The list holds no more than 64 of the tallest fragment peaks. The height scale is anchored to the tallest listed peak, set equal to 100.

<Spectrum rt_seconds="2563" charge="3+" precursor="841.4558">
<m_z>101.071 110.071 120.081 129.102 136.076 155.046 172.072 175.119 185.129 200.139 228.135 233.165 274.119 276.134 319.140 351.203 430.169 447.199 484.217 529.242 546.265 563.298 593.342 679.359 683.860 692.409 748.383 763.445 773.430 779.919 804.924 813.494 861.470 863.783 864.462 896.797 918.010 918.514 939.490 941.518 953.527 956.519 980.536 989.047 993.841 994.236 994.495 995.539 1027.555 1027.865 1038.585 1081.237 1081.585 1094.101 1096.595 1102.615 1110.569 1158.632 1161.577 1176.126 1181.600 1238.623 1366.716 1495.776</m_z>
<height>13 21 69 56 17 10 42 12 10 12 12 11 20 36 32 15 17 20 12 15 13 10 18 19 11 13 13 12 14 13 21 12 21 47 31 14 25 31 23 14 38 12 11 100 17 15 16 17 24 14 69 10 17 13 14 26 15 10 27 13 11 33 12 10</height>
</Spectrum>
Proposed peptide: GNFQVAALLLEKGADMTAVNKFGK
Confidence in the match: 99%
Close rivals: n/a
Theoretical neutral mass: 2521.3363 Da
Backbone bonds with an ion: 18 of 23
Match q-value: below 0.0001
Stretches of unproven order: G1-N2, M16-T17, N20-K21, F22-K24
Fragment matches:
y(3)	351.203
y(5)	593.342
y(6)	692.409
y(7)	763.445
y(9)	995.539
y(10)	1110.569
y(11)	1181.600
y(12)	1238.623
y(13)	1366.716
y(13) 2+	683.860
y(14) 2+	748.383
y(15) 2+	804.924
y(16) 2+	861.470
y(17) 2+	918.010
y(18) 2+	953.527
y(19) 2+	989.047
y(20) 2+	1038.585
y(21) 2+	1102.615
b(2)	172.072
b(3)	319.140
b(4)	447.199
b(5)	546.265
y(1)-H2O	129.102
y(19)-NH3 2+	980.536
y(21)-NH3 2+	1094.101
b(2)-NH3	155.046
b(4)-NH3	430.169
b(5)-NH3	529.242
int. AL	185.129
int. QV-CO	200.139
int. QV	228.135
int. FQ	276.134
imm(Q)	101.071
imm(F)	120.081
y(17) 2+ M+1	918.514

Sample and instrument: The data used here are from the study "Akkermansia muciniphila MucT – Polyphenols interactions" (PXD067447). Organism(s): Akkermansia muciniphila ATCC BAA-835. Recorded for this sample: strain: MucT (ATCC BAA-835); material: cells; medium: basal medium; treatment: vehicle control; time: 12 h. Enzyme: trypsin. The fragmentation method was HCD, and the measurements were made on Orbitrap Exploris 480.